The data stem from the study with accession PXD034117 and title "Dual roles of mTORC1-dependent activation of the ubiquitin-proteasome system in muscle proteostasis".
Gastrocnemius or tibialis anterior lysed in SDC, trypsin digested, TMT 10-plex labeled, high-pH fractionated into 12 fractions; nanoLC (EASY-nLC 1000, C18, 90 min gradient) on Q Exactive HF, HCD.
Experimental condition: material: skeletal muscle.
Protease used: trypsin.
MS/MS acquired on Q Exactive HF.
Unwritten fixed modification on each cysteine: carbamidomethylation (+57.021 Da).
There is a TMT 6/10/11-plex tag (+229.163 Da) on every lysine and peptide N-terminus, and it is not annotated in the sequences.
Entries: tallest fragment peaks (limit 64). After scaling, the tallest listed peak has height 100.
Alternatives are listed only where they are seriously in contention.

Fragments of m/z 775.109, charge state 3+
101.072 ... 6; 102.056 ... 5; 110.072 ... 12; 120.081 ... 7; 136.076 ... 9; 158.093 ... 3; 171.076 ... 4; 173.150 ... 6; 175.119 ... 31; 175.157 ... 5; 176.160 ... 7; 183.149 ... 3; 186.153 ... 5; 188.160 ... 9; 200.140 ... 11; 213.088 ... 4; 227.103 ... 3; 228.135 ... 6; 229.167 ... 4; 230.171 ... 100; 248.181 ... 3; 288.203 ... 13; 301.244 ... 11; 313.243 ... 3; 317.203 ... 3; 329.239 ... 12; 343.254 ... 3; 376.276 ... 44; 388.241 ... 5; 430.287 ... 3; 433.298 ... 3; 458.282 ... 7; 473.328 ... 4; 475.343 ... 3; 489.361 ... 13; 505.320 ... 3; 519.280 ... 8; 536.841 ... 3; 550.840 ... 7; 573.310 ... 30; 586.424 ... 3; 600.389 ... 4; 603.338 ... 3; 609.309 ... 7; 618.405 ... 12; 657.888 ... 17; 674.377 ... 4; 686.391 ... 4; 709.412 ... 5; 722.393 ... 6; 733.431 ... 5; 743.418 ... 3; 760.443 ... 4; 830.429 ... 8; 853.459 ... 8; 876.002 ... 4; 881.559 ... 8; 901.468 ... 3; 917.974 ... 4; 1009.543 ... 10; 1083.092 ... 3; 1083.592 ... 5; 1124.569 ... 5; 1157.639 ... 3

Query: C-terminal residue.
The residue is lysine (K).

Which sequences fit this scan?
VEDLGKVDFEDEIK
Match confidence: confident, 99%

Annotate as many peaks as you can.
376.276 = y(1) | 489.361 = y(2) | 618.405 = y(3) | 733.431 = y(4) | 1009.543 = y(6) | 1124.569 = y(7) | 876.002 = y(11)^2 | 329.239 = b(1) | 458.282 = b(2) | 573.310 = b(3) | 686.391 = b(4) | 743.418 = b(5) | 550.840 = b(6)^2 | 657.888 = b(8)^2 | 853.459 = b(11)^2 | 917.974 = b(12)^2 | 600.389 = y(3)-18 | 301.244 = a(1) | 430.287 = a(2) | 102.056 = imm(E) | 120.081 = imm(F) | 230.171 = tag ion

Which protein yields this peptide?
WD repeat-containing protein 48 (Wdr48, Q8BH57), residues 395 to 408.

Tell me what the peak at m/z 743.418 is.
The ion b(5) accounts for m/z 743.418: the first 5 residues (VEDLG), charge 1+.

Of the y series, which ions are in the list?
y1, y2, y3, y4, y6, y7 and y11.